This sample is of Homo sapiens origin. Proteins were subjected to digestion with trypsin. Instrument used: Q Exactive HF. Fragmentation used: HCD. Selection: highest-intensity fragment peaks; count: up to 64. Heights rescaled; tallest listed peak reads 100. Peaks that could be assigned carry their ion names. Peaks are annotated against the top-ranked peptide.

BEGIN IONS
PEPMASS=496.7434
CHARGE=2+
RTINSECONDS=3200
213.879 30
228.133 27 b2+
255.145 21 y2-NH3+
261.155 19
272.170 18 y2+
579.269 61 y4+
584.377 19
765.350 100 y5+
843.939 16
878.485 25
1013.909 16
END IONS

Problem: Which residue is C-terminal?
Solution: Arginine (R)

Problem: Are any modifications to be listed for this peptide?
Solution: Yes. What should be reported: acetylation on K2 and carbamidomethylation on C5.

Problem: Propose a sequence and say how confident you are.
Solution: GK[Acetyl]WFC[Carbamidomethyl]PR 90%

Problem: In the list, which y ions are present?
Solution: y2, y4 and y5.

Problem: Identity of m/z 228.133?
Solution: Assignment for m/z 228.133: b2+, i.e. the first 2 residues (GK), charge 1+.

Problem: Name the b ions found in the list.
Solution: b2.